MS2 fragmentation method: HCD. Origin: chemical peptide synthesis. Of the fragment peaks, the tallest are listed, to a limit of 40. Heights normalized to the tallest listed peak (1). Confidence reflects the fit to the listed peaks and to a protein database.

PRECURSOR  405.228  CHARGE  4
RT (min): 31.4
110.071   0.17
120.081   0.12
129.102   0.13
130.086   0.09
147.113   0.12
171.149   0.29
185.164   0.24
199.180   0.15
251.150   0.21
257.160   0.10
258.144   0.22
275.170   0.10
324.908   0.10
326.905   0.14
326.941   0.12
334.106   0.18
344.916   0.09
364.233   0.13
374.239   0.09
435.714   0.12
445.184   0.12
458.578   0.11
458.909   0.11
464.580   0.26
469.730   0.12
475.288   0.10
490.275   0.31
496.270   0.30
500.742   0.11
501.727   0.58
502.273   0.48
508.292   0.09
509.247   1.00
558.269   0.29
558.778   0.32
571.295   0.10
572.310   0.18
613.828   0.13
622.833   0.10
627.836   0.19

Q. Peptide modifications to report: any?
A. No modification to report.

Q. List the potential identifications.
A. IIHIGIHTEETVQK 99%

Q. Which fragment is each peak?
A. y1 (147.113) | y2 (275.170) | y3 (374.239) | y4 (475.288) | y10++ (571.295) | y11++ (627.836) | y12+++ (464.580) | y13+++ (502.273) | b3 (364.233) | b10++ (572.310) | b11++ (622.833) | y1-H2O (129.102) | y1-NH3 (130.086) | y2-H2O (257.160) | y2-NH3 (258.144) | b11-H2O++ (613.828) | a2 (199.180) | Imm-H (110.071)